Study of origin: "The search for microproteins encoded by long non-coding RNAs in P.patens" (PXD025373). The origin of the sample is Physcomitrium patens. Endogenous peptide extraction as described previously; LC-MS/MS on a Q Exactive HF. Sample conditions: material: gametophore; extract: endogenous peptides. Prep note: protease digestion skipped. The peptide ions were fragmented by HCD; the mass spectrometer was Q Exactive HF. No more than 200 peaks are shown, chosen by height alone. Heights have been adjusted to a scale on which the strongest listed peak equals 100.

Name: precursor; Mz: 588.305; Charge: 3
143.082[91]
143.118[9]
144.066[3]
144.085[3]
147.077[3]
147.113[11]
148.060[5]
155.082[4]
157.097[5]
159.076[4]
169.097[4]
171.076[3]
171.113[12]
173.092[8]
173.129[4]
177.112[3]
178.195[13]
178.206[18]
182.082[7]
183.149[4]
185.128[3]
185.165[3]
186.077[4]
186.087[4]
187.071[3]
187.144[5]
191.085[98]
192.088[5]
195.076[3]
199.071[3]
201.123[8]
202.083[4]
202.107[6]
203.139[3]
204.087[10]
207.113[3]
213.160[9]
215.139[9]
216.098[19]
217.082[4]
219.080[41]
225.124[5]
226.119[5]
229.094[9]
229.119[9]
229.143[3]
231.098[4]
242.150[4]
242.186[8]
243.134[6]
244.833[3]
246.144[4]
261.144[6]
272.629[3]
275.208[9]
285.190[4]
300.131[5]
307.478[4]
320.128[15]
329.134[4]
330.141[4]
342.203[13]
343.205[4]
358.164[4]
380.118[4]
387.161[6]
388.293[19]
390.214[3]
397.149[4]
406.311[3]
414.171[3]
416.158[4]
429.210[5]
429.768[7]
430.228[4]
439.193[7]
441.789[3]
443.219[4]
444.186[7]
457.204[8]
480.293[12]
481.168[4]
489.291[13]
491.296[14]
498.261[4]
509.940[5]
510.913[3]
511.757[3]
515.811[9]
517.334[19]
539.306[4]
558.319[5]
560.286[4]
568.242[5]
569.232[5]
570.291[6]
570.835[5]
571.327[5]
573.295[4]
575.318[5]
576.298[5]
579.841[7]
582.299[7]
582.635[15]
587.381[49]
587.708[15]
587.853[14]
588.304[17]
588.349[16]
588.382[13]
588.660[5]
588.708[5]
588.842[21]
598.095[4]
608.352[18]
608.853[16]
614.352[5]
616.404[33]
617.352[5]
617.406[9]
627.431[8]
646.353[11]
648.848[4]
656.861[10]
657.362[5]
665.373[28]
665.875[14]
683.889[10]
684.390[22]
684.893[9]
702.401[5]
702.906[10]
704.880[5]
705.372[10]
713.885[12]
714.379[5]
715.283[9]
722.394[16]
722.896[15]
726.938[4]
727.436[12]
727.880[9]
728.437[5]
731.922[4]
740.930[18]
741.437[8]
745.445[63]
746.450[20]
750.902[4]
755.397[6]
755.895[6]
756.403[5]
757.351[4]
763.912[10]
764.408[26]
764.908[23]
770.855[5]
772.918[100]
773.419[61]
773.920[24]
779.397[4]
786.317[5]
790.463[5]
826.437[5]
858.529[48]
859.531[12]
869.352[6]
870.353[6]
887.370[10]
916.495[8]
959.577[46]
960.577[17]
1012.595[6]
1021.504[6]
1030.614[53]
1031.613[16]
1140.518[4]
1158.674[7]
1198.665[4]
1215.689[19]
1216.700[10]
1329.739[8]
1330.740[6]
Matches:
1. SMTNNGQATIEVELKK, tentative
2. SMTNNGQATLEVELKK, tentative
Mass alone cannot separate the I and L versions.
Neutral mass: 1761.893 Da
Fragment ions (best match):
* 147.11 = y1+
* 275.21 = y2+
* 388.29 = y3+
* 517.33 = y4+
* 616.40 = y5+
* 745.45 = y6+
* 858.53 = y7+
* 429.77 = y7++
* 959.58 = y8+
* 480.29 = y8++
* 1030.61 = y9+
* 515.81 = y9++
* 1158.67 = y10+
* 579.84 = y10++
* 1215.69 = y11+
* 608.35 = y11++
* 1329.74 = y12+
* 665.37 = y12++
* 722.39 = y13++
* 772.92 = y14++
* 219.08 = b2+
* 320.13 = b3+
* 727.44 = y6-H2O+
* 1012.60 = y9-H2O+
* 570.84 = y10-H2O++
* 571.33 = y10-NH3++
* 1198.67 = y11-NH3+
* 656.86 = y12-NH3++
* 713.89 = y13-NH3++
* 763.91 = y14-H2O++
* 764.41 = y14-NH3++
* 416.16 = b4-H2O+
* 715.28 = b7-H2O+
* 786.32 = b8-H2O+
* 887.37 = b9-H2O+
* 191.09 = a2+
* 582.30 = prec-H2O+++
* 582.64 = prec-NH3+++
* 588.30 = prec+++
* 155.08 = int. AT-H2O
* 173.09 = int. AT
* 186.09 = int. GQ
* 187.14 = int. TI-CO
* 201.12 = int. EV-CO
* 215.14 = int. TI
* 216.10 = int. TN
* 225.12 = int. IE-H2O
* 229.09 = int. NN
* 229.12 = int. EV
* 242.19 = int. LK
* 243.13 = int. IE
* 300.13 = int. NGQ
* 330.14 = int. TNN
* 342.20 = int. IEV
* 358.16 = int. EVE
* 387.16 = int. TNNG
* 414.17 = int. NNGQ
* 192.09 = a2+ 13C
* 343.21 = int. IEV 13C
* 608.85 = y11++ 13C
* 617.41 = y5+ 13C
* 657.36 = y12-NH3++ 13C
* 665.88 = y12++ 13C
* 722.90 = y13++ 13C
* 728.44 = y6-H2O+ 13C
* 746.45 = y6+ 13C
* 764.91 = y14-NH3++ 13C
* 773.42 = y14++ 13C
* 773.92 = y14++ 13C2
* 859.53 = y7+ 13C
* 960.58 = y8+ 13C
* 1031.61 = y9+ 13C
* 1216.70 = y11+ 13C
* 1330.74 = y12+ 13C